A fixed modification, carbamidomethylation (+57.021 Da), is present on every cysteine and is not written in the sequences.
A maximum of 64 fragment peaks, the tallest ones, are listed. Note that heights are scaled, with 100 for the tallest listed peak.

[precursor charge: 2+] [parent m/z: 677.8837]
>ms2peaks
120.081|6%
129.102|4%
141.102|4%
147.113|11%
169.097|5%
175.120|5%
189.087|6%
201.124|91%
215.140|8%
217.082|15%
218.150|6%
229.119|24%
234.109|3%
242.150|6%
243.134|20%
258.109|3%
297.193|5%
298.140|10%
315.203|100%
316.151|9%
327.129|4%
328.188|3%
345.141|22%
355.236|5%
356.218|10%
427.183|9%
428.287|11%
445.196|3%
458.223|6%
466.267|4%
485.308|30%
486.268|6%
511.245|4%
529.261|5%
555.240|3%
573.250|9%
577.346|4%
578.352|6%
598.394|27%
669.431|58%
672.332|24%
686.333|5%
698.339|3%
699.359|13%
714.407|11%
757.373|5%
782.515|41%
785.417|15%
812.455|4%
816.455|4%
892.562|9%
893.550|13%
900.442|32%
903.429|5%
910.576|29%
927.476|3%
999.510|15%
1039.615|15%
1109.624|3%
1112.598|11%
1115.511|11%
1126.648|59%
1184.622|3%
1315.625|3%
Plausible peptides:
1. DISEQIALGLPAK - 99%
Molecular formula: C60H103N15O20
Error: +1.8 ppm
Share of listed intensity explained: 73%
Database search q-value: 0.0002
Annotation: y1 = 147.113, y2 = 218.150, y3 = 315.203, y4 = 428.287, y5 = 485.308, y6 = 598.394, y7 = 669.431, y8 = 782.515, y9 = 910.576, y10 = 1039.615, y11 = 1126.648, b2 = 229.119, b3 = 316.151, b4 = 445.196, b5 = 573.250, b6 = 686.333, b7 = 757.373, b9 = 927.476, y1-H2O = 129.102, y3-H2O = 297.193, y9-NH3 = 893.550, y11-NH3 = 1109.624, b3-H2O = 298.140, b4-H2O = 427.183, b5-H2O = 555.240, a2 = 201.124, int(PA-CO) = 141.102, int(PA) = 169.097, int(SE-CO) = 189.087, int(SE) = 217.082, int(QI) = 242.150, int(EQ) = 258.109, int(SEQ-H2O) = 327.129, int(SEQ) = 345.141, int(IALG) = 355.236, int(ISEQ) = 458.223

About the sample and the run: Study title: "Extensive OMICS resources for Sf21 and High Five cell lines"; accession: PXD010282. Species listed for the study: Spodoptera frugiperda and Trichoplusia ni. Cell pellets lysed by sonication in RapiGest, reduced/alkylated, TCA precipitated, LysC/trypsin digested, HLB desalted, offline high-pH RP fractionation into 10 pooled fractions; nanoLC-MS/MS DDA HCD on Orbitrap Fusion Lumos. Experimental condition: strain: High Five; material: cells; extract: tryptic peptides, high pH reversed-phase prefractionated; method: MaxQuant Andromeda peak list, HCD FTMS. The digest was prepared with trypsin. Charge deconvolution was applied to those fragments whose charge was readable.